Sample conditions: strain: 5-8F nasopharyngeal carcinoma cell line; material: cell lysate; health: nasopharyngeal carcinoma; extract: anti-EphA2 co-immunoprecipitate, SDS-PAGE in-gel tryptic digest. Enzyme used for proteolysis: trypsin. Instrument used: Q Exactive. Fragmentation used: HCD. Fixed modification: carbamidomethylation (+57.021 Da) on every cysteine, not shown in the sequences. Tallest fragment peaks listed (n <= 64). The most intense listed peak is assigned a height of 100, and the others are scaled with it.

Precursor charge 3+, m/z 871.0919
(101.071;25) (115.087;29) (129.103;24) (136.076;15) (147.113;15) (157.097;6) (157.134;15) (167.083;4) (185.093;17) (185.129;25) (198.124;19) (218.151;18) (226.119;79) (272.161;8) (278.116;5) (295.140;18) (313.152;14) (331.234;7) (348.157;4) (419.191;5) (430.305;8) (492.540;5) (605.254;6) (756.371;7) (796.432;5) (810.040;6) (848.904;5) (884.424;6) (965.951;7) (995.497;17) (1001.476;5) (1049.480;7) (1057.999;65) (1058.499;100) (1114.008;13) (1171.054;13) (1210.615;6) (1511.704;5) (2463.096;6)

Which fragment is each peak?
147.113: y1 +K, 218.151: y2 +A, 331.234: y3 +L, 430.305: y4 +V, 995.497: y9, 848.904: y16^2, 884.424: y17^2 +A, 965.951: y18^2 +Y, 1057.999: y20^2 +PS, 185.129: b2 +LA, 272.161: b3 +S, 129.103: y1-H2O, 1049.480: y20-NH3^2, 157.134: a2, 295.140: SPQ-H2O internal, 313.152: SPQ internal, 348.157: PSY internal, 419.191: PSYA internal, 605.254: PSYAAD internal, 101.071: Q immonium, 136.076: Y immonium, 1058.499: y20^2 M+1

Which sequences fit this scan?
LASPQPSYAADANDSKAEYSDVLAK, confident

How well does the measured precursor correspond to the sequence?
Theoretical m/z = 871.0889, thus error = +3.4 ppm.